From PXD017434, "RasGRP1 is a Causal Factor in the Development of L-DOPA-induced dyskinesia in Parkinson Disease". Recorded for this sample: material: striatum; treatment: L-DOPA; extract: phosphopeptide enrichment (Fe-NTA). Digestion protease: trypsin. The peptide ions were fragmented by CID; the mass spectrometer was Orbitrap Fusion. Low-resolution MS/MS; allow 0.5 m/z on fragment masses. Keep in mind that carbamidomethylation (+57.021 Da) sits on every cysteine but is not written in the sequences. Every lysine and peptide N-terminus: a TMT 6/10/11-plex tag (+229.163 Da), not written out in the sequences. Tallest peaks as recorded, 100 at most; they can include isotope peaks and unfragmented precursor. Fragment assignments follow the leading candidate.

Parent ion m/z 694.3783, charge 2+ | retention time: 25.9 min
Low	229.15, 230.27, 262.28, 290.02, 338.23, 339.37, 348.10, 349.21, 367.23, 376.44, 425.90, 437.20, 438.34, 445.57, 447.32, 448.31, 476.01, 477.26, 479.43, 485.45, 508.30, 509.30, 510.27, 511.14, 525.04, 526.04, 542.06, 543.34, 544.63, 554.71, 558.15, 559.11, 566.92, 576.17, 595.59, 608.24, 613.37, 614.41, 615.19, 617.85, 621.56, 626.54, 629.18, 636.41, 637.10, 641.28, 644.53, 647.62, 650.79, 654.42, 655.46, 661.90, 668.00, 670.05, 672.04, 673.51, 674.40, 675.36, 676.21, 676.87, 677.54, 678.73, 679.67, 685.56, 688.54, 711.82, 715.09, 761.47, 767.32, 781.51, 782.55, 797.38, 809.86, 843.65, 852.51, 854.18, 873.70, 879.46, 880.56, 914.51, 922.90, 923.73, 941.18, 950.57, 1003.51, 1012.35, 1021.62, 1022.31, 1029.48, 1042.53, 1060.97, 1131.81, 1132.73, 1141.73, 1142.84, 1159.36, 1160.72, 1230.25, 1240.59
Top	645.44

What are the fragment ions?
447.32 y2 | 509.30 b3 | 677.54 b5 | 843.65 b7-98 | 645.44 parent-98(2+) | 448.31 y2 M+1 | 510.27 b3 M+1 | 678.73 b5 M+1

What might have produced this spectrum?
HAAPAPS[+79.9663]AK, 99%

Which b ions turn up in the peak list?
b3 and b5.

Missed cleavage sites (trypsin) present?
Count: 0.

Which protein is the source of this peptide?
Dihydropyrimidinase-related protein 1 (Crmp1, P97427), residues 512 to 520.

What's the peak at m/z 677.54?
m/z 677.54 = b5; the first 5 residues (HAAPA), charge 1+.